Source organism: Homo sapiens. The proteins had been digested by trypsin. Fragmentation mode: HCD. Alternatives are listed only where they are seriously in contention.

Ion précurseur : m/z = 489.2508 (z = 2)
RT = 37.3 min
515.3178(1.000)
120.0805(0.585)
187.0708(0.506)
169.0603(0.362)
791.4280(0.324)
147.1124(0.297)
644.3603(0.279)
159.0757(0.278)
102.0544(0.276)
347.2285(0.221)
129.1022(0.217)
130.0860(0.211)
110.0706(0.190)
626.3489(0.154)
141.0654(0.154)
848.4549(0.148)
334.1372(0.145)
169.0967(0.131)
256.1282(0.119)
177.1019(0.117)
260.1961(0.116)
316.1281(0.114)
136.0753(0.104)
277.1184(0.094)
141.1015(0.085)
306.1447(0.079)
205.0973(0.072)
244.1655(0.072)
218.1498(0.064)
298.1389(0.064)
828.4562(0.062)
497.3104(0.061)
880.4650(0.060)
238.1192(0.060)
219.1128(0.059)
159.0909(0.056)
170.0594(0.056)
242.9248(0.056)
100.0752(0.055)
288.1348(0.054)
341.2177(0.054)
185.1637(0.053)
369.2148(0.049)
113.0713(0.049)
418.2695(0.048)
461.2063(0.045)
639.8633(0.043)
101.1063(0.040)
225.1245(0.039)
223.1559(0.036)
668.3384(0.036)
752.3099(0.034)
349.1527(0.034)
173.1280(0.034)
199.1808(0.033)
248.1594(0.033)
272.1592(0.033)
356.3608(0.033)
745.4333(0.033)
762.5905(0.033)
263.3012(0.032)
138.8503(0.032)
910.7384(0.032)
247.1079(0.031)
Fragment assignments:
147.1124,y1 +K
260.1961,y2 +L
347.2285,y3 +S
418.2695,y4 +A
515.3178,y5 +P
644.3603,y6 +E
791.4280,y7 +F
848.4549,y8 +G
187.0708,b2 +(+42.01)-SG
334.1372,b3 +F
129.1022,y1-H2O
130.0860,y1-NH3
497.3104,y5-H2O
626.3489,y6-H2O
169.0603,b2-H2O
316.1281,b3-H2O
102.0544,a1
159.0757,a2
306.1447,a3
141.1015,PA-CO internal
169.0967,PA internal
177.1019,GF-CO internal
205.0973,GF internal
238.1192,PAS-H2O internal
256.1282,PAS internal
272.1592,ASL internal
277.1184,FE internal
298.1389,EPA internal
369.2148,PASL internal
101.1063,immonium K
120.0805,immonium F
ID: (+42.01)-SGFEPASLK 0.99
Elemental formula: C44H68N10O15
Monoisotopic mass: 976.4866 Da
Matched intensity: 78%
Backbone bonds with an ion: 8 of 8
Protein match: Myosin-9 (MYH9, P35579)
Protein positions: 39-47
Stretches of unproven order: none